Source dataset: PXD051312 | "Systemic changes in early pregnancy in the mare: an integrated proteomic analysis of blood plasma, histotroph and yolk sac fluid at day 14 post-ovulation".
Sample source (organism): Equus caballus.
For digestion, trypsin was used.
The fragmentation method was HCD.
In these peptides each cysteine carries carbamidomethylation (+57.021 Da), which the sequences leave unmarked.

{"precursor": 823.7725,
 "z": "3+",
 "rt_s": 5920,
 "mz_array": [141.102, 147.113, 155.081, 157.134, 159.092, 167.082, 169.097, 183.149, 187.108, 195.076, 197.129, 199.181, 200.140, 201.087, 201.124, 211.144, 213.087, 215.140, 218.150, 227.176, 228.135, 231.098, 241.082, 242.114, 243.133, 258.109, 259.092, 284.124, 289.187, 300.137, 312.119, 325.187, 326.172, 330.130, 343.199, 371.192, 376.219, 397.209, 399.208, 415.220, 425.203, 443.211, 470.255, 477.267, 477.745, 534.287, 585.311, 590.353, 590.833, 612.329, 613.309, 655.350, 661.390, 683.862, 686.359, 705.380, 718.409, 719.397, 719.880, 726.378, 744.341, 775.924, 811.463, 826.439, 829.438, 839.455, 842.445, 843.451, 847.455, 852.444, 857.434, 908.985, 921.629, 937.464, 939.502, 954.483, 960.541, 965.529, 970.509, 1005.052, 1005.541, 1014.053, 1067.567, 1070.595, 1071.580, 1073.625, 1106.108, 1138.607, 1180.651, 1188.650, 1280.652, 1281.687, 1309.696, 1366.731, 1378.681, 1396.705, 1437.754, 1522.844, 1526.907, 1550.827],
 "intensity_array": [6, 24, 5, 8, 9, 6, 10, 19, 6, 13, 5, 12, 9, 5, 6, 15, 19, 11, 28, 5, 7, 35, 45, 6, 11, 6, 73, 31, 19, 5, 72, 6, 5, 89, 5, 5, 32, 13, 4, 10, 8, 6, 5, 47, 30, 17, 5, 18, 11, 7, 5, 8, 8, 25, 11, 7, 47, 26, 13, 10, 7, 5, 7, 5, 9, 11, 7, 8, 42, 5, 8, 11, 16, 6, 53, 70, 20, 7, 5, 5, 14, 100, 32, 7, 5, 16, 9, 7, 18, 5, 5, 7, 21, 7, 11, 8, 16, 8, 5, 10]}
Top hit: EEALPLMNRNLDLLEGAITSAAK (confidence 0.99)
PTMs: none; Elemental formula: C106H181N29O36S; Monoisotopic mass: 2468.2945 Da; Error: +0.5 ppm; Bond coverage: 17 of 22; Protein's organism: Equus caballus; Measured neutral mass: 2468.296 Da; Order taken from the database: M7-L11
Fragment assignments:
1014.053: y19++
330.130: b3
259.092: b2
312.119: b3-H2O
718.409: y8
477.267: y5
241.082: b2-H2O
847.455: y9
231.098: a2
376.219: y4
218.150: y2
147.113: y1
960.541: y10
289.187: y3
183.149: internal LP-CO
590.353: y6
1073.625: y11
211.144: internal LP
1005.541: y19-NH3++
199.181: internal LL-CO
215.140: internal IT
1378.681: b12-H2O
908.985: y17++
243.133: internal LE
726.378: internal PLMNRN
415.220: y9-H2O++
1106.108: y21++
829.438: y9-H2O
200.140: y2-H2O
425.203: b4-H2O
661.390: y7
1396.705: b12
228.135: internal NL
612.329: internal PLMNR
1070.595: y20++
965.529: y18++
258.109: internal EGA
443.211: b4
201.124: y2-NH3
201.087: internal EA
1005.052: y19-H2O++
371.192: internal LEGA
343.199: internal GAIT
197.129: internal IT-H2O
227.176: internal LL
1188.650: y12